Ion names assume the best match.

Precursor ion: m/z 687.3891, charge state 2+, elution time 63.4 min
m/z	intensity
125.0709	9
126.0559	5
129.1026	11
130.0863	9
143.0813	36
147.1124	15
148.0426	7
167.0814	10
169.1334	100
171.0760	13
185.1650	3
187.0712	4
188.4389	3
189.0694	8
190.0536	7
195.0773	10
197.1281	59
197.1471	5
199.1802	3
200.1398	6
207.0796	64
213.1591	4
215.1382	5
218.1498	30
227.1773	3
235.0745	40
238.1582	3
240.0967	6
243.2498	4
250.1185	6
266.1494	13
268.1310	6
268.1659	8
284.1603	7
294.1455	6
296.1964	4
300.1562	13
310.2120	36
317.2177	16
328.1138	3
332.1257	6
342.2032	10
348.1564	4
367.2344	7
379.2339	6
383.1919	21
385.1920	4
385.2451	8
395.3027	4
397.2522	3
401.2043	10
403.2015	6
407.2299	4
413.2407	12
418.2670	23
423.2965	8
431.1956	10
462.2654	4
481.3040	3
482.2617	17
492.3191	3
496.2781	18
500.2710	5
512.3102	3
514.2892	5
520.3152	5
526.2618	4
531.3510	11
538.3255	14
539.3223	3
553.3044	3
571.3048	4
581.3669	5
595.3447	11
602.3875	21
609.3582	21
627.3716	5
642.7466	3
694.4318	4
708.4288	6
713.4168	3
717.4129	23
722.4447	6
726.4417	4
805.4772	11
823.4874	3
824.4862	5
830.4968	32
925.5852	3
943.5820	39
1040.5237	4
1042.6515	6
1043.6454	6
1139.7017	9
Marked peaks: y1 +K = 147.11; y2 +A = 218.15; y3 +V = 317.22; y4 +T = 418.27; y5 +L = 531.35; y6 +A = 602.39; y7 +D = 717.41; y8 +L = 830.50; y9 +L = 943.58; y10 +V = 1042.65; y11 +P = 1139.70; b2 +M[Oxidation]S = 235.07; b3 +P = 332.13; b4 +V = 431.20; y1-H2O = 129.10; y1-NH3 = 130.09; y2-H2O = 200.14; b2-CH4SO = 171.08; b3-CH4SO = 268.13; a2 = 207.08; a4 = 403.20; internal-SPV-H2O = 266.15; internal-SPV = 284.16; internal-LDA = 300.16; internal-PVL = 310.21; internal-LLD = 342.20; internal-ALTV = 385.25; internal-DALT = 401.20; internal-LLDA = 413.24; internal-PVLL = 423.30; internal-PVLLD = 538.33; internal-PVLLDA = 609.36
Peptide: M[Oxidation]SPVLLDALTVAK (near certain)
Intensity explained: 51%
Bonds covered: 11 of 12
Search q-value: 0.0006
Precursor neutral mass: 1372.764 Da
Order not fixed by the main ion series: M1-S2

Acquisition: Recorded for this sample: material: conidial surface peptides (trypsin shaving); medium: potato dextrose agar. Proteins were cut into peptides with trypsin. Spectrometer: Q Exactive HF.